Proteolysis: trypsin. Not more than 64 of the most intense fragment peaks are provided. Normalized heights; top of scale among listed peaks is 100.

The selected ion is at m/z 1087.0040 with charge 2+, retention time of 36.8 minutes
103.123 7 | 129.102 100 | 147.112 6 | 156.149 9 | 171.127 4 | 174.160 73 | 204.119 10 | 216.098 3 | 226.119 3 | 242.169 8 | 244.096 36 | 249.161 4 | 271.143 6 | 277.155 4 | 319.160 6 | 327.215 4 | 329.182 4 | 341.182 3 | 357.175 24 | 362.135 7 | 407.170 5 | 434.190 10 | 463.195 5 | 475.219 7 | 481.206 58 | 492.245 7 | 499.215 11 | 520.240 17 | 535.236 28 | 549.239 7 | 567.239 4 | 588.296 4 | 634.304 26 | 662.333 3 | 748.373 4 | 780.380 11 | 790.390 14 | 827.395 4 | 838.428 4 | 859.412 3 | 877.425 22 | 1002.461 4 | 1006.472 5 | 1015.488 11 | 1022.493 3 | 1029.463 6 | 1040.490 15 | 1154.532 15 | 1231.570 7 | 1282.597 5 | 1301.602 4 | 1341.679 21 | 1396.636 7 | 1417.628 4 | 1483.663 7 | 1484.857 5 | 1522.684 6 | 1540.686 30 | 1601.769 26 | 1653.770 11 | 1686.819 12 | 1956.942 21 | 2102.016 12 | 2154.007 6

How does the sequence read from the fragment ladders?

The neutral mass calculated from the precursor m/z 1087.0040 and charge 2+ is 2171.993 Da.

y-ion ladder, read starting at the C-terminus, from H2O plus a proton (19.018):
y1 147.112: +128.094 = K
y3 319.160: +172.048 = a gap, perhaps D + G
y4 434.190: +115.030 = D
y5 535.236: +101.046 = T
y6 634.304: +99.068 = V
y 790.390: +156.086 = a gap, perhaps R, or G + V
y 877.425: +87.035 = S
y 1040.490: +163.065 = Y
y 1154.532: +114.042 = N
y 1282.597: +128.065 = Q
y 1396.636: +114.039 = N
y 1483.663: +87.027 = S
y 1540.686: +57.023 = G
y 1653.770: +113.084 = L/I
MH+ minus the last y ion: 519.23 = a gap, left open

Starting from a proton (1.007), the b series reads from the N-terminus:
b 244.096: +243.089 = a gap, perhaps D + Q, or E + N, or G + W
b 357.175: +113.079 = L/I
b 520.240: +163.065 = Y

Sequence with mass gaps: <243.089>LYLGSNQNYS<156.086>VTD<172.048>K. Mass does not tell L from I, so L stands for either.

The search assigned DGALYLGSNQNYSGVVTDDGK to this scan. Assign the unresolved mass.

DGA weighs 243.086, for the gap of 243.089.
GV weighs 156.090, for the gap of 156.086.
DG weighs 172.048, for the gap of 172.048.
Peptide mass: 2171.997 Da (calculated).

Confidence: near certain
Ions assigned: 129.102 = y1-H2O; 147.112 = y1; 216.098 = a3; 244.096 = b3; 319.160 = y3; 329.182 = a4; 357.175 = b4; 434.190 = y4; 492.245 = a5; 520.240 = b5; 535.236 = y5; 634.304 = y6; 790.390 = y8; 827.395 = y16^2; 859.412 = y9-H2O; 877.425 = y9; 1002.461 = b10-NH3; 1040.490 = y10; 1154.532 = y11; 1282.597 = y12; 1396.636 = y13; 1483.663 = y14; 1522.684 = b15-NH3; 1540.686 = y15; 1653.770 = y16